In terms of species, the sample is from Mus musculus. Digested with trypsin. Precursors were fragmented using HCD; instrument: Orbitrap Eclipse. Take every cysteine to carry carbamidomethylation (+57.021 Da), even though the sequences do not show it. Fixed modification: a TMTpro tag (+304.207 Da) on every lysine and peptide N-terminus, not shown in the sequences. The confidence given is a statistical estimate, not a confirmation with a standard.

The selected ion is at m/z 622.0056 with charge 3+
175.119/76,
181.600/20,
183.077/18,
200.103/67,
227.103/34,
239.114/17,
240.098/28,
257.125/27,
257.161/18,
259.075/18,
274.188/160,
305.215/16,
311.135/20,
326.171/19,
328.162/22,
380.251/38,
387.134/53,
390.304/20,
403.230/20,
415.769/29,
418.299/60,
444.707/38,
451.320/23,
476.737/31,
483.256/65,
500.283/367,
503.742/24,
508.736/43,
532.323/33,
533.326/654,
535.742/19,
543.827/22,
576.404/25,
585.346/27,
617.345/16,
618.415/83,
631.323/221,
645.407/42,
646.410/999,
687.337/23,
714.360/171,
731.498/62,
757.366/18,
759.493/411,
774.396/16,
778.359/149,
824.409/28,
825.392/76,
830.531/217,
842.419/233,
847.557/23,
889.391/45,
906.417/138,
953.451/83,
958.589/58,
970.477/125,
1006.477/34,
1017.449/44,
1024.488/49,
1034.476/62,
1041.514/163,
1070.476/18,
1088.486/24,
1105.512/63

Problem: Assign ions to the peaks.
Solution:
  175.119 y(1)+
  200.103 internal AQ
  227.103 internal PE
  257.125 internal QQ
  257.161 y(2)-NH3+
  274.188 y(2)+
  305.215 tag ion
  326.171 internal PEV
  328.162 internal AQQ
  390.304 a(1)+
  403.230 y(3)+
  418.299 b(1)+
  444.707 y(7)-H2O++
  483.256 y(4)-NH3+
  500.283 y(4)+
  508.736 y(8)-H2O++
  533.326 b(2)+
  618.415 a(3)+
  631.323 y(5)+
  646.410 b(3)+
  714.360 y(6)-CH4SO+
  731.498 a(4)+
  759.493 b(4)+
  778.359 y(6)+
  830.531 b(5)+
  842.419 y(7)-CH4SO+
  889.391 y(7)-NH3+
  906.417 y(7)+
  958.589 b(6)+
  970.477 y(8)-CH4SO+
  1017.449 y(8)-NH3+
  1034.476 y(8)+
  1041.514 y(9)-CH4SO+
  1088.486 y(9)-NH3+
  1105.512 y(9)+

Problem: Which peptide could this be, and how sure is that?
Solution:
1) LDLIAQQM(+15.99)MPEVR: 99%